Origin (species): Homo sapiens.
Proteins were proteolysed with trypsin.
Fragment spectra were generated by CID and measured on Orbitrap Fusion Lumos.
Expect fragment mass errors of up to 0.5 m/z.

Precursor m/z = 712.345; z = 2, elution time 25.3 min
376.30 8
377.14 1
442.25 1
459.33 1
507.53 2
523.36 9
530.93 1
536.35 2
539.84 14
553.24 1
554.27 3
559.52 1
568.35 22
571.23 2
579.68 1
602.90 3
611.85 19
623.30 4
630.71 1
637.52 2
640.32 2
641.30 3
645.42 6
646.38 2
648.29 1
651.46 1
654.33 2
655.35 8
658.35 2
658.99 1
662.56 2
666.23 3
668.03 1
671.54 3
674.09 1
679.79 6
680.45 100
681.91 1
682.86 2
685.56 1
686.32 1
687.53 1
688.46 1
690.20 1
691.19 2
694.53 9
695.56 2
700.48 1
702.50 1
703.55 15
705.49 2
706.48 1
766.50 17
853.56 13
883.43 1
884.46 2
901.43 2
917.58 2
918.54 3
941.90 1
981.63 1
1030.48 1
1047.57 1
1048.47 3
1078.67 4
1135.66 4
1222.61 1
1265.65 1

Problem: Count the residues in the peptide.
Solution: Number of residues: 11.

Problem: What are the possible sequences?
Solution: NSSGPQSGWM(ox)K(tmt)
Conf.: 0.99
Not ruled out: -

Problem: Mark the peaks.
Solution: 376.30 (y1), 377.14 (y1+i), 523.36 (y2), 539.84 (y7^2), 554.27 (b6-17), 568.35 (y8^2), 602.90 (y9-18^2), 611.85 (y9^2), 640.32 (b7-18), 641.30 (b7-17), 655.35 (y10^2), 658.35 (b7), 703.55 (prec-18^2), 766.50 (y4), 853.56 (y5), 1048.47 (b10), 1078.67 (y7), 1135.66 (y8)